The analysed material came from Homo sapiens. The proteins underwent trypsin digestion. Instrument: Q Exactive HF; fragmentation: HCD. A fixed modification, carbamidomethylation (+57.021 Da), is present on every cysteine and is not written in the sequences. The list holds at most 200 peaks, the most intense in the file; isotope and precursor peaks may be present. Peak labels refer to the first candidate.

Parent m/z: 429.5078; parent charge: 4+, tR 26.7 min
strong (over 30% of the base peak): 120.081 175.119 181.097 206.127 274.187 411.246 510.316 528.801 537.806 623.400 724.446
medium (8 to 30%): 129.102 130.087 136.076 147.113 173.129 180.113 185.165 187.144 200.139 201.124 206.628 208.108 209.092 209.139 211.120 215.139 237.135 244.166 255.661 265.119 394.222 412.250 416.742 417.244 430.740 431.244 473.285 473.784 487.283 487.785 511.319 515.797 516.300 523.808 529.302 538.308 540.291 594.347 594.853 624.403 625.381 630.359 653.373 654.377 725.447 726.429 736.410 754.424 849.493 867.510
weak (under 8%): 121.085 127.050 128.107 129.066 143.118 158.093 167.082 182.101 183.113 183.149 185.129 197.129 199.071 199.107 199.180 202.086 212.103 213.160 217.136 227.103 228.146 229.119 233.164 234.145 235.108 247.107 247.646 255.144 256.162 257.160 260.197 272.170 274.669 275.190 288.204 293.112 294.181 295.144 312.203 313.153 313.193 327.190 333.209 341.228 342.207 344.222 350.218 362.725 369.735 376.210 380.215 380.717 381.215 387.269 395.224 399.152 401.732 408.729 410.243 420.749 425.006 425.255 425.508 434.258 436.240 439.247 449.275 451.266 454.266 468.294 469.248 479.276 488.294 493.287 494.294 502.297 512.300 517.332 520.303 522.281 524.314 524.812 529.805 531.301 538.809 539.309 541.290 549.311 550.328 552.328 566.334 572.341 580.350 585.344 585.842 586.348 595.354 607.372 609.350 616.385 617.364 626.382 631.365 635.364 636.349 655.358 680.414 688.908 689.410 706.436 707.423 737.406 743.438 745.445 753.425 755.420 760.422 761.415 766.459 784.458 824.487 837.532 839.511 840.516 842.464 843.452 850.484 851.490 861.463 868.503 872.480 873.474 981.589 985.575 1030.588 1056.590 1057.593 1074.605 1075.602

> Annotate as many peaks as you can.
411.246 (y3) | 510.316 (y4) | 724.446 (y6) | 175.119 (y1) | 537.806 (b10-H2O^2+) | 623.400 (y5) | 274.187 (y2) | 206.127 (y3^2+) | 538.308 (b10-H2O^2+ isotope) | 725.447 (y6 isotope) | 487.283 (b9-H2O^2+) | 412.250 (y3 isotope) | 208.108 (b2-H2O) | 237.135 (int(VH)) | 209.092 (b2-NH3) | 594.347 (b11-H2O^2+) | 511.319 (y4 isotope) | 624.403 (y5 isotope) | 487.785 (b9-H2O^2+ isotope) | 187.144 (int(TL-CO)) | 215.139 (int(TL)) | 209.139 (int(VH-CO)) | 594.853 (b11-H2O^2+ isotope) | 394.222 (y3-NH3) | 185.165 (int(LV-CO)) | 255.661 (y4^2+) | 206.628 (y3^2+ isotope) | 380.215 (b7-H2O^2+) | 538.809 (b10-H2O^2+ 2nd isotope) | 197.129 (int(TL-H2O)) | 212.103 (int(PN)) | 549.311 (b5-NH3) | 837.532 (y7) | 425.006 (parent-H2O^4+) | 257.160 (y2-NH3) | 493.287 (y4-NH3) | 158.093 (y1-NH3) | 539.309 (b10-H2O^2+ 3rd isotope) | 341.228 (int(LAR)) | 213.160 (int(LV)) | 707.423 (y6-NH3) | 861.463 (b8-NH3) | 745.445 (y13^2+) | 395.224 (y3-NH3 isotope) | 274.669 (b5-H2O^2+) | 312.203 (y5^2+) | 572.341 (parent^3+) | 689.410 (y12^2+ isotope) | 362.725 (y6^2+) | 256.162 (y4^2+ isotope) | 350.218 (int(LVH)) | 1074.605 (b10-H2O) | 494.294 (y4-NH3 isotope) | 185.129 (int(LA)) | 706.436 (y6-H2O) | 425.255 (parent-NH3^4+) | 275.190 (y2 isotope) | 451.266 (int(TLVH)) | 688.908 (y12^2+) | 595.354 (b11-H2O^2+ 2nd isotope) | 228.146 (int(AR)) | 410.243 (b4) | 313.153 (int(PNT)) | 380.717 (b7-H2O^2+ isotope) | 1075.602 (b10-H2O isotope) | 425.508 (parent-NH3^4+ isotope)

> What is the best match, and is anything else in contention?
  QPLARPNTLTLVHVR (0.99)

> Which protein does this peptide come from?
Nuclear pore complex protein Nup155 (NUP155, O75694), residues 377 to 391.